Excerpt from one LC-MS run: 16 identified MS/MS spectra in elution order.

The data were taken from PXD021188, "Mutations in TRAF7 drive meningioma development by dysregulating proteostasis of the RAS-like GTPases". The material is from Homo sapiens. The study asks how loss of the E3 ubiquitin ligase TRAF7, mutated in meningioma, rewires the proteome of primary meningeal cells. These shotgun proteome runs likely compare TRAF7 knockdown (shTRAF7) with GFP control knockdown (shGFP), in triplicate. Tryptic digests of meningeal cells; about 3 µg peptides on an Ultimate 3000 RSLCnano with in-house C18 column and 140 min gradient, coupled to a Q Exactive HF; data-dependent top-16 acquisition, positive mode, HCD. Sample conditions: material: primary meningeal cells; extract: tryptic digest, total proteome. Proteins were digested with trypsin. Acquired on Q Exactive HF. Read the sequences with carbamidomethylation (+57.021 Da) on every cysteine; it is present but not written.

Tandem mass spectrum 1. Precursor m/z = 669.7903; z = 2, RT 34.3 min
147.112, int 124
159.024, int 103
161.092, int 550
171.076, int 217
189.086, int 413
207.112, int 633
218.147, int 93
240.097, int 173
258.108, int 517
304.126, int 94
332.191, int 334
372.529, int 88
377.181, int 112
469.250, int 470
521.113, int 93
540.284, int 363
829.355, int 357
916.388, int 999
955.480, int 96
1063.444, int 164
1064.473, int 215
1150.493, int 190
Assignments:
- 147.112: y1
- 218.147: y2
- 332.191: y3
- 469.250: y4
- 540.284: y5
- 829.355: y7
- 916.388: y8
- 1063.444: y9
- 1150.493: y10
- 189.086: b2
- 171.076: b2-H2O
- 258.108: b3-H2O
- 161.092: a2
Proposed peptide: TSSFSCEAHNAK (0.99)
Elemental formula: C54H83N17O21S | Backbone bonds with an ion: 9 of 11 | From protein: Tyrosine-protein kinase receptor UFO (AXL, P30530) | Protein's organism: Homo sapiens | Observed mass: 1337.566 Da

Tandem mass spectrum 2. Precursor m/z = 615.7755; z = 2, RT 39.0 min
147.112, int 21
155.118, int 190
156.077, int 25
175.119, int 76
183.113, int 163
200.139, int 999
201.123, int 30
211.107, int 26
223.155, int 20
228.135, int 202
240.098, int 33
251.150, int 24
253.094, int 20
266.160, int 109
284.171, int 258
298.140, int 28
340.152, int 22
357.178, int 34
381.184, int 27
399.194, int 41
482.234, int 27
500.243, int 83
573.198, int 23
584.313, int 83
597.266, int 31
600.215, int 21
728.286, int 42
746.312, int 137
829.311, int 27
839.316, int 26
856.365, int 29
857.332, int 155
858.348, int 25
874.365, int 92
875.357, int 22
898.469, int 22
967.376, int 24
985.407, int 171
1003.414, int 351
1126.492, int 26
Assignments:
- 147.112: y1
- 284.171: y2
- 399.194: y3
- 500.243: y4
- 746.312: y6
- 874.365: y7
- 1003.414: y8
- 228.135: b2
- 357.178: b3
- 266.160: y2-H2O
- 381.184: y3-H2O
- 482.234: y4-H2O
- 597.266: y5-H2O
- 856.365: y7-H2O
- 857.332: y7-NH3
- 985.407: y8-H2O
- 211.107: b2-NH3
- 340.152: b3-NH3
- 200.139: a2
- 253.094: internal DH
Proposed peptide: NIEQMDTDHK (0.99)
Elemental formula: C49H79N15O20S | Backbone bonds with an ion: 7 of 9 | From protein: Thyroid receptor-interacting protein 11 (TRIP11, Q15643) | Protein's organism: Homo sapiens | Observed mass: 1229.536 Da

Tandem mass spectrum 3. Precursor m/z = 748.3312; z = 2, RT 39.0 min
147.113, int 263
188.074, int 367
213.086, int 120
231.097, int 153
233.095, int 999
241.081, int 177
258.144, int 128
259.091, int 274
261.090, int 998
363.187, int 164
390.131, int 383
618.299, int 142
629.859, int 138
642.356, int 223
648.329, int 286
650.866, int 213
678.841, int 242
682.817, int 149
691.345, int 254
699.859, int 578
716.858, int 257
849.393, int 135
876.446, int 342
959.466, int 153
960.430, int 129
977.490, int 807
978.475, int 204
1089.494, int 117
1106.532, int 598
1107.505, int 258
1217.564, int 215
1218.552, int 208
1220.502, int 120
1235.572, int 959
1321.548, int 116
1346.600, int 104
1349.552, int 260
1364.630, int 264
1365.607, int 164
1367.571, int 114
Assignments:
- 147.113: y1
- 363.187: y3
- 648.329: y5
- 876.446: y7
- 977.490: y8
- 1106.532: y9
- 1235.572: y10
- 618.299: y10^2
- 1364.630: y11
- 682.817: y11^2
- 261.090: b2
- 390.131: b3
- 1220.502: b10
- 1349.552: b11
- 258.144: y2-H2O
- 959.466: y8-H2O
- 1089.494: y9-NH3
- 1217.564: y10-H2O
- 1218.552: y10-NH3
- 1346.600: y11-H2O
- 233.095: a2
- 213.086: internal ET-H2O
- 231.097: internal ET
- 241.081: internal EE-H2O
- 259.091: internal EE
Proposed peptide: MEEETEVRESEK (0.99)
Elemental formula: C59H98N16O27S | Backbone bonds with an ion: 9 of 11 | From protein: Pinin (PNN, Q9H307) | Protein's organism: Homo sapiens | Observed mass: 1494.648 Da

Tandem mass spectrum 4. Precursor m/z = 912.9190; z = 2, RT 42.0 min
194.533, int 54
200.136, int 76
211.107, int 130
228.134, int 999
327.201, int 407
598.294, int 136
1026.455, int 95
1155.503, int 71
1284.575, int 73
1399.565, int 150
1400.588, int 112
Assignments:
- 598.294: y5
- 1026.455: y9
- 1155.503: y10
- 1399.565: y12
- 228.134: b2
- 327.201: b3
- 211.107: b2-NH3
- 200.136: a2
Proposed peptide: VQVVDEEGDQQHQEGK (0.90)
Elemental formula: C74H117N23O31 | Backbone bonds with an ion: 6 of 15 | From protein: Transcription factor Sp3 (SP3, Q02447) | Protein's organism: Homo sapiens | Observed mass: 1823.823 Da

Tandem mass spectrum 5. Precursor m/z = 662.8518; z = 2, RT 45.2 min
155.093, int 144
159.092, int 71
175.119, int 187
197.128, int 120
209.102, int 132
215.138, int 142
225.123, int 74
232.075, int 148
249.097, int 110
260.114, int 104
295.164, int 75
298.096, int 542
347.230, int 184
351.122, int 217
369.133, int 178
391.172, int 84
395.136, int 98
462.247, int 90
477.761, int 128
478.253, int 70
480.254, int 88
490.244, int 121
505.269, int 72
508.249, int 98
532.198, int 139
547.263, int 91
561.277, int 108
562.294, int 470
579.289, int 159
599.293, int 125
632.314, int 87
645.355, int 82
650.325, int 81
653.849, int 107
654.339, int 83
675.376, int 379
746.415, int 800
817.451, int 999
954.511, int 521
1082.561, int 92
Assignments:
- 175.119: y1
- 505.269: y5
- 562.294: y6
- 675.376: y7
- 746.415: y8
- 817.451: y9
- 954.511: y10
- 477.761: y10^2
- 1082.561: y11
- 508.249: b4
- 579.289: b5
- 650.325: b6
- 225.123: b2-H2O
- 490.244: b4-H2O
- 561.277: b5-H2O
- 632.314: b6-H2O
- 215.138: a2
- 480.254: a4
- 653.849: precursor-H2O^2
- 654.339: precursor-NH3^2
- 209.102: internal HA
Proposed peptide: ELQHAALGGTATR (0.99)
Elemental formula: C55H93N19O19 | Backbone bonds with an ion: 8 of 12 | From protein: Secretory carrier-associated membrane protein 3 (SCAMP3, O14828) | Protein's organism: Homo sapiens | Observed mass: 1323.689 Da

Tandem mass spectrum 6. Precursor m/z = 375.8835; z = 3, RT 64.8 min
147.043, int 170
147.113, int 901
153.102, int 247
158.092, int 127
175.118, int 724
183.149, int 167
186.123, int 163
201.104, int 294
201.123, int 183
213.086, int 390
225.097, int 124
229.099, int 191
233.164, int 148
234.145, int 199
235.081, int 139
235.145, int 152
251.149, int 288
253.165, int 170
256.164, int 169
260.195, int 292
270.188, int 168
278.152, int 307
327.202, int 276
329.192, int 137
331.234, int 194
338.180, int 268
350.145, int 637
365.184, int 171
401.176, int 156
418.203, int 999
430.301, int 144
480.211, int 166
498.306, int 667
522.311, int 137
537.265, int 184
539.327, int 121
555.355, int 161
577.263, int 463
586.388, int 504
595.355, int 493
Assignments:
- 175.118: y1
- 418.203: y3
- 498.306: b4
- 595.355: b5
- 158.092: y1-NH3
- 401.176: y3-NH3
- 253.165: b2-NH3
Proposed peptide: LRIDPINER (0.99)
Elemental formula: C48H84N16O15 | Backbone bonds with an ion: 4 of 8 | From protein: Ataxin-3 (ATXN3, P54252) | Protein's organism: Homo sapiens | Observed mass: 1124.629 Da

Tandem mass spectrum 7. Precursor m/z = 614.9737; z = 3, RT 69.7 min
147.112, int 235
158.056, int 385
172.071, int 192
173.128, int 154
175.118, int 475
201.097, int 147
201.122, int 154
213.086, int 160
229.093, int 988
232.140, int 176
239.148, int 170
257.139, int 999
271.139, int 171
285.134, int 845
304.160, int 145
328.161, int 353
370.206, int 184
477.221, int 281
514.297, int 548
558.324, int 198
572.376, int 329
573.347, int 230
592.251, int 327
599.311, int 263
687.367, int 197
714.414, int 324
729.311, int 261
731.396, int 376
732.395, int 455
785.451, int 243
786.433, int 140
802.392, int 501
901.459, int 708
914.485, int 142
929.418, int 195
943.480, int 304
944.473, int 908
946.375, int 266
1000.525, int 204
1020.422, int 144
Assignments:
- 175.118: y1
- 304.160: y2
- 514.297: y4
- 714.414: y6
- 785.451: y7
- 914.485: y8
- 929.418: b8
- 239.148: b2-NH3
Proposed peptide: VRPEGTCEEASLPLER (0.90)
Elemental formula: C76H127N23O28S | Backbone bonds with an ion: 6 of 15 | From protein: Retinoic acid-induced protein 1 (RAI1, Q7Z5J4) | Protein's organism: Homo sapiens | Observed mass: 1841.899 Da

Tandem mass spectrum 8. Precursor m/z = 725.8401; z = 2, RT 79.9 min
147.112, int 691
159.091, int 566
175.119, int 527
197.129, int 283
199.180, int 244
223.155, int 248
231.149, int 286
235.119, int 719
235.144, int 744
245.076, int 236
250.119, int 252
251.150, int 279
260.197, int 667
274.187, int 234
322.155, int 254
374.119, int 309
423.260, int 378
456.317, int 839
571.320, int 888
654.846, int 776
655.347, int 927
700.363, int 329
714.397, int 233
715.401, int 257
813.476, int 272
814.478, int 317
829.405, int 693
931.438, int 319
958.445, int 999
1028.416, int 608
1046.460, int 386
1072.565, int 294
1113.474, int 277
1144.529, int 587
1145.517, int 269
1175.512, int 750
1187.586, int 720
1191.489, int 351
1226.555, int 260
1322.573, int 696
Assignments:
- 147.112: y1
- 260.197: y2
- 423.260: y3
- 931.438: y7
- 1046.460: y8
- 1175.512: y9
- 1322.573: y10
- 1028.416: b8
- 1191.489: b9
- 374.119: internal EDE
Proposed peptide: KFEDEYSEYLK (0.99)
Elemental formula: C67H95N13O23 | Backbone bonds with an ion: 7 of 10 | From protein: Peptidyl-prolyl cis-trans isomerase-like 3 (PPIL3, Q9H2H8) | Protein's organism: Homo sapiens | Observed mass: 1449.666 Da

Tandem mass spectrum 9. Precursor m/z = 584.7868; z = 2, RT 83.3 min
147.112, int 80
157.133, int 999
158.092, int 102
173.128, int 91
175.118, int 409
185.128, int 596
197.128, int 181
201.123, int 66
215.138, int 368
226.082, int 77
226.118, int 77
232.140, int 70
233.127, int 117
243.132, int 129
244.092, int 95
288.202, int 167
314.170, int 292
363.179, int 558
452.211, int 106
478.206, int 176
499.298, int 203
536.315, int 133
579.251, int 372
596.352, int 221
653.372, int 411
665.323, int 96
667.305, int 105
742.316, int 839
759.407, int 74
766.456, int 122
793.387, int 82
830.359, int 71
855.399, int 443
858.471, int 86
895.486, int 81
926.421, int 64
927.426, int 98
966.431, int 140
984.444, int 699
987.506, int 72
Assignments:
- 175.118: y1
- 232.140: y2
- 363.179: y3
- 478.206: y4
- 579.251: y5
- 742.316: y6
- 855.399: y7
- 984.444: y8
- 185.128: b2
- 314.170: b3
- 158.092: y1-NH3
- 966.431: y8-H2O
- 157.133: a2
- 215.138: internal IE-CO
- 243.132: internal IE
Proposed peptide: AIEIYTDMGR (0.99)
Elemental formula: C50H81N13O17S | Backbone bonds with an ion: 8 of 9 | From protein: Alpha-soluble NSF attachment protein (NAPA, P54920) | Protein's organism: Homo sapiens | Observed mass: 1167.559 Da

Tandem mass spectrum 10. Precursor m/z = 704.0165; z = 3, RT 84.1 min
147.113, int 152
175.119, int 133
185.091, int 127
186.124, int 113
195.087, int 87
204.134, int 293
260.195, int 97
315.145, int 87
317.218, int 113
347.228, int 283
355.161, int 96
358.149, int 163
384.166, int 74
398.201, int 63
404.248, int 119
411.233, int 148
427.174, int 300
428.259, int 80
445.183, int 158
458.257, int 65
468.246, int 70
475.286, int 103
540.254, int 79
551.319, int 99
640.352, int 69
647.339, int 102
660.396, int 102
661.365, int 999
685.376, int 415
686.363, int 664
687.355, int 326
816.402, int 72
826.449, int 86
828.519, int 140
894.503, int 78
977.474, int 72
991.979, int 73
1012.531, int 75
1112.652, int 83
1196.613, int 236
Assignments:
- 147.113: y1
- 204.134: y2
- 317.218: y3
- 404.248: y4
- 551.319: y5
- 894.503: y8
- 647.339: y11^2
- 186.124: y2-H2O
Proposed peptide: KFDSSHDRNEPFVFSLGK (0.90)
Elemental formula: C95H140N26O29 | Backbone bonds with an ion: 7 of 17 | From protein: Peptidyl-prolyl cis-trans isomerase FKBP5 (FKBP5, Q13451) | Protein's organism: Homo sapiens | Observed mass: 2109.028 Da

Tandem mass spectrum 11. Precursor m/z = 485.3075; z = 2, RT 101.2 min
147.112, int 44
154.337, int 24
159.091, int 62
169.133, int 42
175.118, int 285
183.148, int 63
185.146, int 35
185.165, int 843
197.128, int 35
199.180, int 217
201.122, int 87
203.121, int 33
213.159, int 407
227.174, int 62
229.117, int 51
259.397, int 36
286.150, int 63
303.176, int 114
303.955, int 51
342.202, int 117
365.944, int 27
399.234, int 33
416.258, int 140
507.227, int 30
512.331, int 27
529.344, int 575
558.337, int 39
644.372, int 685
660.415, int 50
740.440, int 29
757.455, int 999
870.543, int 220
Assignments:
- 175.118: y1
- 303.176: y2
- 416.258: y3
- 529.344: y4
- 644.372: y5
- 757.455: y6
- 870.543: y7
- 213.159: b2
- 286.150: y2-NH3
- 399.234: y3-NH3
- 185.165: a2
- 199.180: internal LI-CO
- 201.122: internal ID-CO
- 227.174: internal LI
- 229.117: internal ID
- 342.202: internal LID
Proposed peptide: VLIDLIQR (0.90); else VLLDILQR (0.05)
Mass alone cannot separate the I and L versions.
Elemental formula: C44H80N12O12 | Backbone bonds with an ion: 7 of 7 | Observed mass: 968.600 Da

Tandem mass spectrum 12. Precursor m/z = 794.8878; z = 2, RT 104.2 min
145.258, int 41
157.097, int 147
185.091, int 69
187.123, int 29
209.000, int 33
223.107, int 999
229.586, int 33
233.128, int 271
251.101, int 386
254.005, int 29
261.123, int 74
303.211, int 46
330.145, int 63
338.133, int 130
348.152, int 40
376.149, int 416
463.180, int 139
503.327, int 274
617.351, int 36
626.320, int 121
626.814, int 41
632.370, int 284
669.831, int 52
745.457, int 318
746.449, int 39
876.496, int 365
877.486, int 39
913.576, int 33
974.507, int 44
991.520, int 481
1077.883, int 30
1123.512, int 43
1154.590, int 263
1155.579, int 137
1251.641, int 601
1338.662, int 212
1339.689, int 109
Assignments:
- 303.211: y2
- 503.327: y4
- 632.370: y5
- 745.457: y6
- 876.496: y7
- 991.520: y8
- 1154.590: y9
- 1251.641: y10
- 626.320: y10^2
- 1338.662: y11
- 669.831: y11^2
- 251.101: b2
- 338.133: b3
- 974.507: y8-NH3
- 223.107: a2
- 157.097: internal SP-CO
- 185.091: internal SP
- 233.128: internal PY-CO
- 261.123: internal PY
- 330.145: internal YSP-H2O
- 348.152: internal YSP
- 376.149: internal PYD
- 463.180: internal SPYD
Proposed peptide: SYSPYDMLESIRK (0.99)
Elemental formula: C70H109N17O23S | Backbone bonds with an ion: 9 of 12 | Observed mass: 1587.761 Da

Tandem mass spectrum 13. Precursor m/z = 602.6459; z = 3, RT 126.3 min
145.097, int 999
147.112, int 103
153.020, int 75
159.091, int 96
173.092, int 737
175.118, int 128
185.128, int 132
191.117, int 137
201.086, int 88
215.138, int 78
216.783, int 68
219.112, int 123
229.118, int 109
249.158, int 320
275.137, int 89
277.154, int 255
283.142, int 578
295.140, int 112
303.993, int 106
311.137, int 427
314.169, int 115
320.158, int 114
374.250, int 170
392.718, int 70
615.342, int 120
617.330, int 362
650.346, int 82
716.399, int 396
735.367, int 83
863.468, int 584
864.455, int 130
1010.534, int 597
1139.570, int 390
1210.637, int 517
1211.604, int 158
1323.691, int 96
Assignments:
- 147.112: y1
- 374.250: y3
- 617.330: y5
- 716.399: y6
- 863.468: y7
- 1010.534: y8
- 1139.570: y9
- 1210.637: y10
- 1323.691: y11
- 173.092: b2
- 320.158: b3
- 735.367: y12-NH3^2
- 145.097: a2
- 185.128: internal LA
- 191.117: internal AF-CO
- 201.086: internal AE
- 219.112: internal AF
- 249.158: internal YL-CO
- 277.154: internal YL
- 283.142: internal FY-CO
- 295.140: internal FF
- 311.137: internal FY
- 314.169: internal LAE
Proposed peptide: TAFYLAEFFVNEARK (0.99)
Elemental formula: C86H124N20O23 | Backbone bonds with an ion: 11 of 14 | From protein: Gamma-glutamyl hydrolase (GGH, Q92820) | Protein's organism: Homo sapiens | Observed mass: 1804.916 Da

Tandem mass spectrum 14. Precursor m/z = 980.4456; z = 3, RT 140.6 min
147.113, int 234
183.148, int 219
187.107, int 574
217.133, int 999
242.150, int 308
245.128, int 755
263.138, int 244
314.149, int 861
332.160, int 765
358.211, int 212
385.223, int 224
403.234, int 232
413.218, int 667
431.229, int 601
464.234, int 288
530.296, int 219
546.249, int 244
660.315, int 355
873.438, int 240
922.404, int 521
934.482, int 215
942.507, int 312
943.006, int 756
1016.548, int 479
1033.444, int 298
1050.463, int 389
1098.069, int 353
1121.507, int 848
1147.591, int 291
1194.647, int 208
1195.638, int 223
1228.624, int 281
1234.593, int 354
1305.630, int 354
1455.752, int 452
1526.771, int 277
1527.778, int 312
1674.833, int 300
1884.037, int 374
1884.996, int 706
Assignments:
- 147.113: y1
- 464.234: y4
- 922.404: y8
- 1050.463: y9
- 1121.507: y10
- 1234.593: y11
- 1305.630: y12
- 546.249: b5
- 1033.444: y9-NH3
Proposed peptide: TEDSLEGCLDCLLQALAQNNTETSEK (0.90)
Elemental formula: C118H195N33O50S2 | Backbone bonds with an ion: 8 of 25 | From protein: Rap1 GTPase-GDP dissociation stimulator 1 (RAP1GDS1, P52306) | Protein's organism: Homo sapiens | Observed mass: 2938.315 Da

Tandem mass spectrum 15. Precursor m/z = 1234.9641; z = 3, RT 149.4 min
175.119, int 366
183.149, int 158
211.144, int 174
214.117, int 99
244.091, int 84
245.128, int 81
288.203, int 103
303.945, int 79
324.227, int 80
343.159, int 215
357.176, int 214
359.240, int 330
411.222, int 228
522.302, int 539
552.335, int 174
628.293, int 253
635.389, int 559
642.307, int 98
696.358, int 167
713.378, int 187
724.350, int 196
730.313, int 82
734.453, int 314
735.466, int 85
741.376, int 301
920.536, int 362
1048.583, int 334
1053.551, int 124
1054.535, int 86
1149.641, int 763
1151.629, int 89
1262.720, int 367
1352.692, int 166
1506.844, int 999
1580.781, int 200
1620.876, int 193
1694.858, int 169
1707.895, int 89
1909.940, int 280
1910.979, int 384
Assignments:
- 175.119: y1
- 288.203: y2
- 359.240: y3
- 522.302: y4
- 635.389: y5
- 734.453: y6
- 920.536: y7
- 1048.583: y8
- 1149.641: y9
- 1262.720: y10
- 1506.844: y12
- 1620.876: y13
- 214.117: b2
- 343.159: b3
- 628.293: b6
- 741.376: b7
- 724.350: b7-NH3
- 713.378: a7
- 183.149: internal IP-CO
- 211.144: internal IP
- 244.091: internal NE
- 245.128: internal PF
- 324.227: internal IPL
- 357.176: internal NEL
- 552.335: internal PLILD
Proposed peptide: VNELDGIPLILDNCNISDSNPFLTQWVIYAIR (0.99)
Elemental formula: C167H260N42O51S | Backbone bonds with an ion: 16 of 31 | From protein: Ataxin-10 (ATXN10, Q9UBB4) | Protein's organism: Homo sapiens | Observed mass: 3701.870 Da

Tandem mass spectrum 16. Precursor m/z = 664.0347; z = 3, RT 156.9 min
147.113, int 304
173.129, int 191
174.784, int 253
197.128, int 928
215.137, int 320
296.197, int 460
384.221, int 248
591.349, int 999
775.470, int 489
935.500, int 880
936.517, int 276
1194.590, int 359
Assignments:
- 147.113: y1
- 591.349: y5
- 775.470: y7
- 935.500: y8
- 1194.590: y11
- 215.137: b2
- 197.128: b2-H2O
- 296.197: b3-H2O
Proposed peptide: ITVVGVGAVGMACAISILMK (0.90)
Elemental formula: C87H156N22O24S3 | Backbone bonds with an ion: 6 of 19 | From protein: L-lactate dehydrogenase A chain (LDHA, P00338) | Protein's organism: Homo sapiens | Observed mass: 1989.082 Da